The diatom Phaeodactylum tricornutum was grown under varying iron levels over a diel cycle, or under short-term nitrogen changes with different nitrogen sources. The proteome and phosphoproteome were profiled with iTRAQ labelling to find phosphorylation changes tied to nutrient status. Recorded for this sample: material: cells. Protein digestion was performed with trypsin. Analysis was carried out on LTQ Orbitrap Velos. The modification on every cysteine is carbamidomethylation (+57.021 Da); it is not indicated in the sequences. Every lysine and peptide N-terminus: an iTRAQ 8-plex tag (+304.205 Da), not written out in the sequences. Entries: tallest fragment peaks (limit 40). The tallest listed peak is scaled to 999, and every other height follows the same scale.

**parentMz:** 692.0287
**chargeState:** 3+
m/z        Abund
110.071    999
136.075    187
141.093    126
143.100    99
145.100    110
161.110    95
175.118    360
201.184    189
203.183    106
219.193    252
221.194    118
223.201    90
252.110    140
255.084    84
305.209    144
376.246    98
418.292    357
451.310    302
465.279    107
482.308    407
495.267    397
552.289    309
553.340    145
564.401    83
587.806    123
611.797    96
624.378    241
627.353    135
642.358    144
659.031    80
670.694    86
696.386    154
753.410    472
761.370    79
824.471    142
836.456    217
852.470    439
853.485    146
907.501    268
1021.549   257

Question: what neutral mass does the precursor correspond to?
Computed: 2073.064 Da. Method: (m/z − 1.00728) × 3.

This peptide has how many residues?
16 residues.

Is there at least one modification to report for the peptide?
Yes, the peptide is modified: oxidation on M9.

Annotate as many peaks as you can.
imm(H)	110.071
b4	753.410
b5	852.470
y4	482.308
b6(2+)	495.267
y1	175.118
b1	418.292
b7(2+)	552.289
y6	624.378
y8-64	836.456
imm(Y)	136.075
b3	696.386
y5	553.340
whole tag	305.209
a5	824.471
b8(2+)	587.806
y4-17	465.279
y11(2+)	611.797
precursor-64(3+)	670.694
b11(2+)	761.370

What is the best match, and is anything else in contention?
IYDGVHNAM(+15.99)EAAPPLR
ID confidence: 0.99